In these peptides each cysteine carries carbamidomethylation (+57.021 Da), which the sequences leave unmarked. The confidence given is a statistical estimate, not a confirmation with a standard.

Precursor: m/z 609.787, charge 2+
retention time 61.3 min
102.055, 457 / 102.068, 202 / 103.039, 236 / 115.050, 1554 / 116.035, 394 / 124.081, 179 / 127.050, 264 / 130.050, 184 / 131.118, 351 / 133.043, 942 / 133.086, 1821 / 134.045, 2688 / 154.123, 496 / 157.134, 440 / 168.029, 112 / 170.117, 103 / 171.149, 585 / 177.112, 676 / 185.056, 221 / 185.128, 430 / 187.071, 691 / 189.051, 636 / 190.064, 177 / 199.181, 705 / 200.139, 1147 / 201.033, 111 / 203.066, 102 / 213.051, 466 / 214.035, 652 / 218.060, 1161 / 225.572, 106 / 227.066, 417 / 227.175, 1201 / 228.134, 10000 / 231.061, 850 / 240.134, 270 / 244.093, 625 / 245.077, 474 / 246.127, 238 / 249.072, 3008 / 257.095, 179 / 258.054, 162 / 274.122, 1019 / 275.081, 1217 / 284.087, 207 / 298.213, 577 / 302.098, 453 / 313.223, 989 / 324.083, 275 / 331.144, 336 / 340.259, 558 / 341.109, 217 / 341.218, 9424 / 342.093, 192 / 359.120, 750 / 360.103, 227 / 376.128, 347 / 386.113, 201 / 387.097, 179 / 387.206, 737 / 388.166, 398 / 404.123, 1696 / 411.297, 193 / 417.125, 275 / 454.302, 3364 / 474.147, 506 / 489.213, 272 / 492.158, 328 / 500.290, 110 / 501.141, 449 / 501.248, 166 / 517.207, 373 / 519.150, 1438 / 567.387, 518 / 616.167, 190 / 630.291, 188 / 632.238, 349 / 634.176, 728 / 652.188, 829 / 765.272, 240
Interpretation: [+43.0058]-ALLLLCGGEDD, highly likely, 90%
Modified residues: carbamylation on the N-terminus
Molecular formula: C50H83N13O20S
Theoretical neutral mass: 1217.5598 Da
Intensity explained: 78%
Protein: Annexin A5 (Anxa5, P48036)
Location: 309-319
Taxon: Mus musculus
Neutral mass: 1217.559 Da
Stretches of unproven order: G7-E9
Assignments:
- 134.05: y1
- 249.07: y2
- 492.16: y5
- 652.19: y6
- 765.27: y7
- 115.05: b1
- 228.13: b2
- 341.22: b3
- 454.30: b4
- 567.39: b5
- 116.04: y1-18
- 231.06: y2-18
- 360.10: y3-18
- 417.13: y4-18
- 474.15: y5-18
- 634.18: y6-18
- 200.14: a2
- 313.22: a3
- 187.07: int(GE)
- 190.06: int(CG-28)
- 199.18: int(LL-28)
- 218.06: int(CG)
- 227.07: int(ED-18)
- 227.18: int(LL)
- 244.09: int(GGE)
- 245.08: int(ED)
- 246.13: int(LC-28)
- 274.12: int(LC)
- 275.08: int(CGG)
- 284.09: int(GED-18)
- 302.10: int(GED)
- 331.14: int(LCG)
- 340.26: int(LLL)
- 359.12: int(GGED)
- 387.21: int(LLC)
- 388.17: int(LCGG)
- 404.12: int(CGGE)
- 500.29: int(LLLC)
- 102.06: Imm-E
- 133.04: Imm-C(cam)

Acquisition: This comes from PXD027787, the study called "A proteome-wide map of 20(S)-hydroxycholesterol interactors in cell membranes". The sample originates from Mus musculus. Sample conditions: strain: NIH3T3; material: cell lysate; extract: biotinylated 20(S)-hydroxycholesterol probe pulldown. Digestion enzyme: trypsin. Fragmentation used: HCD.